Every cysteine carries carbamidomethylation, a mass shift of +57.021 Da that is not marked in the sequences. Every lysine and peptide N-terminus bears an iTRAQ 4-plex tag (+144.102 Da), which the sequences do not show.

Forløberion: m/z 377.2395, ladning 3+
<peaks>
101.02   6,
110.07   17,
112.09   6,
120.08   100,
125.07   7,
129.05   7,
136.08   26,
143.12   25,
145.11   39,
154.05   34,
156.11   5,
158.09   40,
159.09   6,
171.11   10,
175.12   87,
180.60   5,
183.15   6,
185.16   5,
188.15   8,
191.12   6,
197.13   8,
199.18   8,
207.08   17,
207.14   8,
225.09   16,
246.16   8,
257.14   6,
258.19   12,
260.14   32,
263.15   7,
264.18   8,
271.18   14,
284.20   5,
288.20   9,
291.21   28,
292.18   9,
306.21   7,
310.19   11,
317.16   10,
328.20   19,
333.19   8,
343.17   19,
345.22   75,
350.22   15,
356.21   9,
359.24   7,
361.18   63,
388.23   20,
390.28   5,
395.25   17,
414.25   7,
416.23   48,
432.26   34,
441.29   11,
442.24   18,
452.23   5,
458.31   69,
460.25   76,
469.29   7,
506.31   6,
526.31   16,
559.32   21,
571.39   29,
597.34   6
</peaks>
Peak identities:
m/z 175.12: y1 +R
m/z 288.20: y2 +L
m/z 345.22: y3 +G
m/z 458.31: y4 +L
m/z 571.39: y5 +I
m/z 260.14: b1 +D
m/z 361.18: b2 +T
m/z 460.25: b3 +V
m/z 559.32: b4 +V
m/z 158.09: y1-NH3
m/z 271.18: y2-NH3
m/z 328.20: y3-NH3
m/z 441.29: y4-NH3
m/z 343.17: b2-H2O
m/z 442.24: b3-H2O
m/z 333.19: a2
m/z 432.26: a3
m/z 143.12: int. LG-CO
m/z 171.11: int. LG
m/z 284.20: int. ILG
m/z 112.09: imm R-NH3
m/z 145.11: whole tag
Rank 1: DTVVILGLR [firm]
Mods: only the fixed ones; Precursor error: -1.9 ppm; Bond coverage: 8 of 8; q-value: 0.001

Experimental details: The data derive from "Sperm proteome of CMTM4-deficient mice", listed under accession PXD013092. Sample species: Mus musculus. Conditions of this sample: material: sperm; itraq mix: Cmtm4 knockout and wild type. Proteolytic enzyme: trypsin. The data come from Q Exactive.